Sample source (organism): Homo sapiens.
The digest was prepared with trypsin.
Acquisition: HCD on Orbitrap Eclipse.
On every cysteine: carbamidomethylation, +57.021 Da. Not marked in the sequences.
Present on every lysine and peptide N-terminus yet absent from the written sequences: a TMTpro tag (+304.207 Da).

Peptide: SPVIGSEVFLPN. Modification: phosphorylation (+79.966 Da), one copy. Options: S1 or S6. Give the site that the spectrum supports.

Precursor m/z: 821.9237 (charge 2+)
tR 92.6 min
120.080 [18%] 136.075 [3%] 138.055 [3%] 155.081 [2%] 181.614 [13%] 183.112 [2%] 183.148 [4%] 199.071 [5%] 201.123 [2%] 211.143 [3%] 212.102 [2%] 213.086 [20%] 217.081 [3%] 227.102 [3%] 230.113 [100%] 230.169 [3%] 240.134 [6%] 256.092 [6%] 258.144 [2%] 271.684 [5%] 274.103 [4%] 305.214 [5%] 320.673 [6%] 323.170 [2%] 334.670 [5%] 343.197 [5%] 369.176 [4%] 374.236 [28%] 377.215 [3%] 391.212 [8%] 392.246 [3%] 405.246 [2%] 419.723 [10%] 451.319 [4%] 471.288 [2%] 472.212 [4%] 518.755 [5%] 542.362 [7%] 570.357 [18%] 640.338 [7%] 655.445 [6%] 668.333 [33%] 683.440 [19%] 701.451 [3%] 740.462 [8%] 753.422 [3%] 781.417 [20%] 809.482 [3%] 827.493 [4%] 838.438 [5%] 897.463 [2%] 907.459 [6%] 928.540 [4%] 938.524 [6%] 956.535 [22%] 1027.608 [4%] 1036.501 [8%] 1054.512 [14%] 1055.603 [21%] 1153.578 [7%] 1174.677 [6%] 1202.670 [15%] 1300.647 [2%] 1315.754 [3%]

The site is S1: S(ph)PVIGSEVFLPN. b3 at 668.333, b4 at 781.417 and b5 at 838.438 will fit S1 but will not fit S6.

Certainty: high
Matched peaks: [(230.113, "y2"), (343.197, "y3"), (472.212, "b1"), (668.333, "b3"), (781.417, "b4"), (838.438, "b5"), (1054.512, "b7"), (1153.578, "b8"), (1300.647, "b9"), (212.102, "y2-H2O"), (213.086, "y2-NH3"), (471.288, "b2-H3PO4"), (570.357, "b3-H3PO4"), (683.440, "b4-H3PO4"), (740.462, "b5-H3PO4"), (827.493, "b6-H3PO4"), (907.459, "b6-H2O"), (956.535, "b7-H3PO4"), (1036.501, "b7-H2O"), (1055.603, "b8-H3PO4"), (1202.670, "b9-H3PO4"), (1315.754, "b10-H3PO4"), (640.338, "a3"), (753.422, "a4"), (183.148, "int(LP-CO)"), (199.071, "int(SE-H2O)"), (211.143, "int(LP)"), (217.081, "int(SE)"), (240.134, "int(IGS-H2O)"), (256.092, "int(GSE-H2O)"), (258.144, "int(IGS)"), (274.103, "int(GSE)"), (120.080, "imm F"), (305.214, "whole tag")]